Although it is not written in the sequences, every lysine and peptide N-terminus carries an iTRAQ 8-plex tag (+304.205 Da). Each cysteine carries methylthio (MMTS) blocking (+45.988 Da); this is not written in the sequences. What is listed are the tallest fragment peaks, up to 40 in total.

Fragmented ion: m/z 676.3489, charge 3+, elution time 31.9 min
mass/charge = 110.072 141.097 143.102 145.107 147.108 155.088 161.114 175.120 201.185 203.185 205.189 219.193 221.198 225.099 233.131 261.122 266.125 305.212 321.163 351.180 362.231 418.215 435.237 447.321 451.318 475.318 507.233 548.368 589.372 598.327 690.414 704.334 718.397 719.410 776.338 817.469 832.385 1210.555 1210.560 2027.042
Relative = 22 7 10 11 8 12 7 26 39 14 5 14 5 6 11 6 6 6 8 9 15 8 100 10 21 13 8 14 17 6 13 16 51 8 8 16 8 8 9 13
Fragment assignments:
y1: 175.12
y3: 435.24
y6: 704.33
y7: 832.39
y11: 1210.56
b1: 362.23
b2: 475.32
b4: 589.37
b5: 718.40
b6: 817.47
b10²⁺: 598.33
y3-NH3: 418.22
a2: 447.32
a5: 690.41
internal SH: 225.10
internal PY-CO: 233.13
internal PY: 261.12
internal HQ: 266.13
internal PGSHQ: 507.23
imm. H: 110.07
whole tag: 305.21
Rank 1: GLGGEVPGSHQGPDPYR - very strong, 99%
PTMs: only the fixed ones
Monoisotopic mass: 2026.0175 Da
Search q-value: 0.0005
Precursor neutral mass: 2026.025 Da

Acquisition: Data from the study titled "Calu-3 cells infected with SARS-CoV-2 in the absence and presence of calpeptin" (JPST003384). The analysed material came from Homo sapiens. The sample: strain: Calu-3; material: cells. For digestion, trypsin was used. The data come from TripleTOF 5600.